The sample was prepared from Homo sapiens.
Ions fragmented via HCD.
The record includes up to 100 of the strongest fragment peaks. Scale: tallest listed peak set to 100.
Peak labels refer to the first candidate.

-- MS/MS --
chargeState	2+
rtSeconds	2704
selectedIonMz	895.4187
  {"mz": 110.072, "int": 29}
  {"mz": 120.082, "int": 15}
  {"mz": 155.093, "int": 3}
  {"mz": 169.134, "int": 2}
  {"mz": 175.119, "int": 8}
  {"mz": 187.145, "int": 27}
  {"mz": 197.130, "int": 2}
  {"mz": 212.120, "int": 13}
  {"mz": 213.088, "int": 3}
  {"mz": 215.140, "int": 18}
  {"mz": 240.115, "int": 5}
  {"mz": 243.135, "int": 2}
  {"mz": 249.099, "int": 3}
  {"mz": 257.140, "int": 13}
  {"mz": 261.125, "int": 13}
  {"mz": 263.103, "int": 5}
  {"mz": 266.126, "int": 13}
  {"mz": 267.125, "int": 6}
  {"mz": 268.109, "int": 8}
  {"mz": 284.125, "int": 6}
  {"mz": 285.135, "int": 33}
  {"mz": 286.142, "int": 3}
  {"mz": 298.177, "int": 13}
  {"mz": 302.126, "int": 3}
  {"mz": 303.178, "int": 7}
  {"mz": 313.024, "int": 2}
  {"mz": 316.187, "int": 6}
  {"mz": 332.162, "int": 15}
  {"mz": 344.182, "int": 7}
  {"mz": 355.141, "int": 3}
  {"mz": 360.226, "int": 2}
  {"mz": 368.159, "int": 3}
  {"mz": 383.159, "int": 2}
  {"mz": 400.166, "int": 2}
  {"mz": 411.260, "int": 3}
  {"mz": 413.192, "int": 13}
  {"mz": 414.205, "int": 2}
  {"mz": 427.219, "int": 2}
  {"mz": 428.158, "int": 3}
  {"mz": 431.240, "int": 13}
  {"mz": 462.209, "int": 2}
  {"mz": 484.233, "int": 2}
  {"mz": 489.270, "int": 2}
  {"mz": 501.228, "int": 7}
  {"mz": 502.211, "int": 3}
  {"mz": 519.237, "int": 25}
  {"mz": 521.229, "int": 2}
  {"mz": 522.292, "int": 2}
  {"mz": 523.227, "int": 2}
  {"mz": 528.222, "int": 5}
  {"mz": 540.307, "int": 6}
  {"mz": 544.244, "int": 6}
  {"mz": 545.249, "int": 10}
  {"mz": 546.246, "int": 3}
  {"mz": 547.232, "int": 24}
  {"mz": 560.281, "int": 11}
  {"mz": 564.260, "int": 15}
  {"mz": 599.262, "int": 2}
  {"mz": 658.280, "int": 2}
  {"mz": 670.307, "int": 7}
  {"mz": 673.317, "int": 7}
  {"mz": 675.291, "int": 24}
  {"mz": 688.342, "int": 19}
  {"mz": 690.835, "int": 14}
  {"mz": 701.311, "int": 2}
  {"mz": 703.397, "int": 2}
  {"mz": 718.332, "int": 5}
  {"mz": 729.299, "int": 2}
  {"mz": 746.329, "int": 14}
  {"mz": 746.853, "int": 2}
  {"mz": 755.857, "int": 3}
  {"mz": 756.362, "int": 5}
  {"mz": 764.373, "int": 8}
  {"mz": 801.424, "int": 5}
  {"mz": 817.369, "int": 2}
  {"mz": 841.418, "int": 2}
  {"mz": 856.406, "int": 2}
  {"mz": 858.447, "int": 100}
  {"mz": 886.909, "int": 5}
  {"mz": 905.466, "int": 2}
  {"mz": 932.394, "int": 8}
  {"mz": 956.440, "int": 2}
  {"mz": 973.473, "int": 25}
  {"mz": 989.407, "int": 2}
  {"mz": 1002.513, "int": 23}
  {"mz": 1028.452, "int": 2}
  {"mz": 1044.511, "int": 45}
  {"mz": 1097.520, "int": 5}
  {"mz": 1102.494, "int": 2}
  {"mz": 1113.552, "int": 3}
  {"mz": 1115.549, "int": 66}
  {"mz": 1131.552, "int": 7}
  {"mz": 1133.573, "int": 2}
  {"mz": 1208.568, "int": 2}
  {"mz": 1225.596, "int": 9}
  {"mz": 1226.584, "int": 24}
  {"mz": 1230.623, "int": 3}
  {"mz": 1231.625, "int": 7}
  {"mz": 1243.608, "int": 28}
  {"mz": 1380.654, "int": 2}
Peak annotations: {"immonium H": 110.072, "immonium F": 120.082, "y_1": 175.119, "int(FH-28)": 257.140, "b_2": 263.103, "int(HQ)": 266.126, "int(FH)": 285.135, "int(DGI)": 286.142, "y_2": 303.178, "int(FHQ)": 413.192, "y_3": 431.240, "int(FHQA)": 484.233, "a_4": 519.237, "int(DFHQ)": 528.222, "b_4": 547.232, "y_4": 560.281, "b_5": 675.291, "y_5": 688.342, "y_12^2": 690.835, "a_6": 718.332, "b_6-17": 729.299, "b_6": 746.329, "y_13-17^2": 755.857, "y_13^2": 764.373, "y_6": 801.424, "b_7": 817.369, "y_7-17": 841.418, "y_7": 858.447, "precursor-17^2": 886.909, "b_8": 932.394, "y_8-17": 956.440, "y_8": 973.473, "b_9": 989.407, "y_9": 1044.511, "b_10": 1102.494, "y_10": 1115.549, "y_11-18": 1225.596, "y_11-17": 1226.584, "y_11": 1243.608, "y_12": 1380.654}
Hits:
* FDFHQAADGIQEQQR [almost certain, 99%]
PTMs: none
Matched intensity: 66%
Bonds covered: 13 of 14
Taxon: Homo sapiens
Observed mass: 1788.823 Da
Order not fixed by the main ion series: F1-D2